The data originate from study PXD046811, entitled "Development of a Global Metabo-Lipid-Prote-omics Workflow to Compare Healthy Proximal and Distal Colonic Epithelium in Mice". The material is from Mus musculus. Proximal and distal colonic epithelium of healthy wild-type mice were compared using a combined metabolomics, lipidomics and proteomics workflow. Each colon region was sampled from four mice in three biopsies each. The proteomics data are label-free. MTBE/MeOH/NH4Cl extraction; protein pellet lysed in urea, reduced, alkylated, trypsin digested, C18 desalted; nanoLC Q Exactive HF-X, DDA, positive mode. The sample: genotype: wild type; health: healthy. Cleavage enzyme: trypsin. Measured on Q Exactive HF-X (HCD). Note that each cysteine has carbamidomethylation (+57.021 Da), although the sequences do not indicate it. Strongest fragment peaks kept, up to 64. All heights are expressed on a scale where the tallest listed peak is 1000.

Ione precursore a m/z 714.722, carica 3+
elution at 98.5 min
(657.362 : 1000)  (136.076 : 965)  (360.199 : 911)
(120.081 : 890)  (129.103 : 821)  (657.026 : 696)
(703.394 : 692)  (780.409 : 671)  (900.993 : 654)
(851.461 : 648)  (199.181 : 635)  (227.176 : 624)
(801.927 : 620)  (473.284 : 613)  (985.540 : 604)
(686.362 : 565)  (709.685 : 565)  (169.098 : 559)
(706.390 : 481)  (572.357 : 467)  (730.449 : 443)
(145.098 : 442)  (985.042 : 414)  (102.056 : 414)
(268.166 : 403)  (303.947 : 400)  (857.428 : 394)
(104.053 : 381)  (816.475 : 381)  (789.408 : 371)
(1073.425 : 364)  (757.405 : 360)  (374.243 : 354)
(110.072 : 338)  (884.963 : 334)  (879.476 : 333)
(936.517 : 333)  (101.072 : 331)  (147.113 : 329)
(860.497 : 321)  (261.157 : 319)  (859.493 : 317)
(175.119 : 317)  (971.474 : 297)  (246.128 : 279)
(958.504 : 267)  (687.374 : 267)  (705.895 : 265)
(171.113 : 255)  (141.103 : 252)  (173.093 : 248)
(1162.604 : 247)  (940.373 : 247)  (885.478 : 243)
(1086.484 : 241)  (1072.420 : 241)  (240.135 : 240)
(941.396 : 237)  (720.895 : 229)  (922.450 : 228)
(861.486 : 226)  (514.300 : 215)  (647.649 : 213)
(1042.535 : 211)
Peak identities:
175.12  y1+
514.30  y4+
789.41  y7+
1162.60  y10+
757.41  y13++
884.96  y16++
958.50  y17++
227.18  b2+
374.24  b3+
720.90  b13++
885.48  y8-NH3+
861.49  b8-H2O+
199.18  a2+
102.06  imm(E)
110.07  imm(H)
120.08  imm(F)
136.08  imm(Y)
Match: ILFPGTHLTPYLSTSPLER - 0.90
Chemical formula: C100H156N24O28
Explained intensity: 26%
Source protein: Histone deacetylase 4 (Hdac4, Q6NZM9)
Position in protein: 384-402
Species: Mus musculus
Precursor neutral mass: 2141.144 Da
Order not fixed by the main ion series: P4-T6, H7-T9, P10-L12, T14-S15, P16-E18